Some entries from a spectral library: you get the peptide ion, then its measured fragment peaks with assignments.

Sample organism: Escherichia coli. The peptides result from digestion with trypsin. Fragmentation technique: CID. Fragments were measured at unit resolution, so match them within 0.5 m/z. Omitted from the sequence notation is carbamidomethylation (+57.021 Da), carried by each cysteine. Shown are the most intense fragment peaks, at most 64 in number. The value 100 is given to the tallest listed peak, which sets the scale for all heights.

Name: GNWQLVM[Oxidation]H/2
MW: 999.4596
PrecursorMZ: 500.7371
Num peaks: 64
175.09 6
203.09 12
272.10 6
303.05 9 y2
315.17 5
317.05 7
358.04 6 b3
364.99 5
368.47 4
383.10 5
399.61 85
400.29 24
401.23 5
402.12 20 y3
406.26 9
415.14 24 y6++
416.00 13
426.86 9
428.86 5
435.10 8
436.38 7
450.14 5
457.07 9
458.20 4
459.23 5
465.17 26
468.96 11
469.77 14
472.06 6
473.15 4
474.15 11
478.43 12
479.28 7
480.44 5
482.15 21
483.11 50
483.99 19
486.09 9 b4
488.92 5
491.45 100 precursor-H2O++
492.26 58
494.45 8
515.15 20 y4
547.88 8
582.13 9 b5-NH3
585.25 5
599.20 9 b5
600.30 5
605.07 10
608.87 5
637.20 6
639.91 4
643.18 11 y5
665.23 10
681.23 5 b6-NH3
684.27 5
697.20 12
698.24 8
742.28 5
743.28 11
759.38 10
798.36 59
799.35 12
829.26 7 y6
How sure: fairly high
Other possibilities: GNWQLVMH[Oxidation], very low